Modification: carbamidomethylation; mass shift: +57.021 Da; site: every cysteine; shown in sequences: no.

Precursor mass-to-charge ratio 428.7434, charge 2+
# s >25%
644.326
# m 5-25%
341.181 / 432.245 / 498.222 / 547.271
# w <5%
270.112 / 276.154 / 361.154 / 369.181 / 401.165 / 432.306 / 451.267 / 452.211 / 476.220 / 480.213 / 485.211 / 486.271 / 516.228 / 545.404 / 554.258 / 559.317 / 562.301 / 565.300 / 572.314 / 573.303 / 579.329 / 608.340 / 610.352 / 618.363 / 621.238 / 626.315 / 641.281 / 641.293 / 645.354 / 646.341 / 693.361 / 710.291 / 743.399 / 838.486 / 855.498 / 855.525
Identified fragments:
644.326	y6
547.271	y5
498.222	internal-PDGVE
432.245	y4
743.399	y7
626.315	y6-H2O
401.165	internal-DGVE
276.154	y2
Possible identities:
- IVPDGVEK, very high
Elemental formula: C38H65N9O13
Precursor error: +2.4 ppm
Matched intensity: 67%
Cleavages seen: 5 of 7
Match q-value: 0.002
Residues whose order the peaks leave open: G5-V6, E7-K8

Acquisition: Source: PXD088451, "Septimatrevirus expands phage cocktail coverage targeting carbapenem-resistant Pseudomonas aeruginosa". The protease here was trypsin. Mass spectrometer used: timsTOF HT.